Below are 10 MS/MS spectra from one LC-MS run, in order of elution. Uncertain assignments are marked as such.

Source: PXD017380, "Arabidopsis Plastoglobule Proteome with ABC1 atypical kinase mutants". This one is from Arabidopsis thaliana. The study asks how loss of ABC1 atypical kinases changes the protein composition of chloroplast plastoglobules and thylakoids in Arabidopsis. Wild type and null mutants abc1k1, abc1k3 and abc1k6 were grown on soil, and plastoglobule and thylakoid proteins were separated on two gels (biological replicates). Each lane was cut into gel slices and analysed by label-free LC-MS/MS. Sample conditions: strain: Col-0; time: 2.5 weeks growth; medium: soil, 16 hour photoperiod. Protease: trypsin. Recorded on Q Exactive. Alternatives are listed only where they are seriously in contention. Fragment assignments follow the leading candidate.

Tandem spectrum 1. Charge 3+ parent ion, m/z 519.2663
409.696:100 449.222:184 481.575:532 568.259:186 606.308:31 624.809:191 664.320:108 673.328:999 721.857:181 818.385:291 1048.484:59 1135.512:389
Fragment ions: y4 (606.308); y6 (818.385); y6(2+) (409.696); y8 (1048.484); y9 (1135.512); y9(2+) (568.259); y10(2+) (624.809); y11(2+) (673.328); y11(3+) (449.222); y12(2+) (721.857); y12(3+) (481.575); y11-H2O(2+) (664.320)
Sequence: LPPLSTEPDR(+14.02)C(+57.02)EK 0.55 / LPPLSTEPDRC(+57.02)E(+14.02)K 0.25
The doubt is over which residue is modified.

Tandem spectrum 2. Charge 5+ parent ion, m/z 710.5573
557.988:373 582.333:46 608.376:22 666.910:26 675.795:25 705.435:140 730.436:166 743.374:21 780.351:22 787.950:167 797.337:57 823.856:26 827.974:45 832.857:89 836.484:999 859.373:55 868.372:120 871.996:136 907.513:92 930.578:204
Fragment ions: y6 (608.376); y7 (705.435); y9 (930.578); y15(2+) (730.436); y16(2+) (787.950); y17(2+) (836.484); y17(3+) (557.988); y18(2+) (871.996); y19(2+) (907.513); b17(2+) (797.337); b18(2+) (832.857); b19(2+) (868.372); b18-H2O(2+) (823.856); b19-H2O(2+) (859.373)
Sequence: AAEDPAPASSSSKDSPAAAAAPDGATATKPKPPPIGPK and an aluminium ion in place of three protons (+23.958 Da), position not fixed by the fragments 0.40

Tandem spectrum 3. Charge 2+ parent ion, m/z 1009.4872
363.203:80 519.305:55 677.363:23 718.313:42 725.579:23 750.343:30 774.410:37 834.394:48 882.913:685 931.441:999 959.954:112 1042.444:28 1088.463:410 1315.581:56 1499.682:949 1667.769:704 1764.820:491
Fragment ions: y6 (718.313); y10 (1088.463); y13 (1315.581); y15 (1499.682); y15(2+) (750.343); y17 (1667.769); y17(2+) (834.394); y18 (1764.820); y18(2+) (882.913); y19(2+) (931.441); y20(2+) (959.954); internal-PPPA (363.203)
Sequence: VGPPPAPSGGLPGTDNS(+27.99)DQAR 0.35

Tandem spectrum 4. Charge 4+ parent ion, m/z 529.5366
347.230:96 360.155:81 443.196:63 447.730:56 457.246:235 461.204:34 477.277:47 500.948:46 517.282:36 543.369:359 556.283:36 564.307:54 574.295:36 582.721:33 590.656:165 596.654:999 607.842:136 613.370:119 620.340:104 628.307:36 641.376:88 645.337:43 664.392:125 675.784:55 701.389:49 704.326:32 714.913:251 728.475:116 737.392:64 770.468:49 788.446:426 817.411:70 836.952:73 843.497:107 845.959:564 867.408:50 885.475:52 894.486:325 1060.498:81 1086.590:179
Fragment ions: y3 (347.230); y7 (728.475); y8 (843.497); y10 (1086.590); y11(2+) (607.842); y12(2+) (664.392); y13(2+) (714.913); y14(2+) (788.446); y15(2+) (845.959); y15(3+) (564.307); y16(2+) (894.486); y16(3+) (596.654); y17(3+) (620.340); y9-H2O(2+) (477.277); y15-H2O(2+) (836.952); y16-H2O(2+) (885.475); b12-NH3(2+) (628.307); internal-PDF (360.155); internal-PDFT (461.204); internal-PDFTL (574.295)
Sequence: GQAAPDFTLKDQN(+0.98)GKPVSLK 0.98
Intensity explained: 69%

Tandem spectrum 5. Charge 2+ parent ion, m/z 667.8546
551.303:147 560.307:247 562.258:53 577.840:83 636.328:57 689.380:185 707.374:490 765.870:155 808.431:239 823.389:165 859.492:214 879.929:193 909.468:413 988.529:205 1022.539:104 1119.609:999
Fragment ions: y6 (707.374); y7 (808.431); y8 (909.468); y10 (1119.609); y10(2+) (560.307); y10-H2O(2+) (551.303)
Sequence: SQPLTTPFTQSK 0.90
Intensity explained: 64%

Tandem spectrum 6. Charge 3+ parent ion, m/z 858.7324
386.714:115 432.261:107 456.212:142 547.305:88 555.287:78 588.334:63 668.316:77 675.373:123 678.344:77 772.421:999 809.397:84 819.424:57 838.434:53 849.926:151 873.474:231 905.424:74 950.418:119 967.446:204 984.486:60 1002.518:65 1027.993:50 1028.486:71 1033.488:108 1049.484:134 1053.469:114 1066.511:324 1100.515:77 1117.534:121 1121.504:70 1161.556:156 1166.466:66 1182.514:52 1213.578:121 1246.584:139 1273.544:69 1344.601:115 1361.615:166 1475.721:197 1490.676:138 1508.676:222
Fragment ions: y6 (588.334); y7 (675.373); y8 (772.421); y8(2+) (386.714); y9 (873.474); y10 (1002.518); y11 (1117.534); y12 (1246.584); y13 (1361.615); y14 (1508.676); y19(2+) (1027.993); b9 (967.446); b10 (1066.511); b11 (1213.578); b17(2+) (950.418); y10-H2O (984.486); y11-NH3 (1100.515); y13-NH3 (1344.601); y14-H2O (1490.676); b10-NH3 (1049.484); internal-PSGVD (456.212)
Sequence: NNAGYPHNVVFDEDETPSGVDVAK 0.40

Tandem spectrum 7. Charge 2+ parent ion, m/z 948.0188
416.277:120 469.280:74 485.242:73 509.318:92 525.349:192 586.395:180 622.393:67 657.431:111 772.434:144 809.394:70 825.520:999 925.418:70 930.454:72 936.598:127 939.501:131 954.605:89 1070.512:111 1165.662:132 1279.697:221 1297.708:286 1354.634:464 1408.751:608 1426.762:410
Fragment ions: -
Sequence: unknown

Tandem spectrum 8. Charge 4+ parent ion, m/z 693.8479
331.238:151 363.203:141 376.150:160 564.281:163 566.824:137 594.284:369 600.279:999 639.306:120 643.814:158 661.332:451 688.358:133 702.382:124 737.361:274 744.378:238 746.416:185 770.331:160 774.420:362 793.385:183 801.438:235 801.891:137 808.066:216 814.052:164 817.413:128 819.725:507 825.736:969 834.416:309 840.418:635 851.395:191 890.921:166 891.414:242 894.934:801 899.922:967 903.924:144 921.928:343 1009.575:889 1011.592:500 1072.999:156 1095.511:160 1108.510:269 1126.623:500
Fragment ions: y3 (331.238); y10(2+) (566.824); y17(2+) (921.928); y24(3+) (808.066); y25(3+) (840.418); b10 (817.413)
Sequence: VGPPPAPSGGLPGTDNSDQARDFALALK plus an aluminium ion in place of three protons (+23.958 Da), site not determined 0.40

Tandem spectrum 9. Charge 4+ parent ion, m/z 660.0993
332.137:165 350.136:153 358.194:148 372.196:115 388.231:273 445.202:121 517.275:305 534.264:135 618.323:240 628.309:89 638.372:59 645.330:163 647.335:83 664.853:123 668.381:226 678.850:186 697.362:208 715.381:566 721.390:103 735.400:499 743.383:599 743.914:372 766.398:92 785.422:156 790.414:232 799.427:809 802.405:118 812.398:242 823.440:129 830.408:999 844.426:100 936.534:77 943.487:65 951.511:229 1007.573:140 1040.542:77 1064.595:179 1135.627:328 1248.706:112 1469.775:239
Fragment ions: y4 (388.231); y5 (517.275); y6 (618.323); y7 (715.381); y7(2+) (358.194); y8 (830.408); y9 (943.487); y10 (1040.542); b3 (350.136); b5 (534.264); b6 (647.335); b11(2+) (678.850); b12 (1469.775); b12(2+) (735.400); b13(2+) (799.427); y7-H2O (697.362); y8-H2O (812.398); y20-H2O(2+) (1135.627); b4-H2O (445.202); b13-H2O(2+) (790.414)
Sequence: DFSLALKDRFYIQPLS(+27.99)PTEAAAR 0.90
Intensity explained: 64%

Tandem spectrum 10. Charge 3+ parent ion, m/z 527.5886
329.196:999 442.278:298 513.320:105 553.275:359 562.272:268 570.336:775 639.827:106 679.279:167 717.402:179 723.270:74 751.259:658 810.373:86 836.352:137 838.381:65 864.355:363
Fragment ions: y3 (329.196); y4 (442.278); y5 (513.320); y6 (570.336); y7 (717.402); y11(2+) (562.272); b7 (751.259); b8 (864.355); y11-H2O(2+) (553.275); a7 (723.270); a8 (836.352)
Sequence: DWGVPGDLFGALPGR plus an aluminium ion in place of three protons (+23.958 Da), site not determined 0.90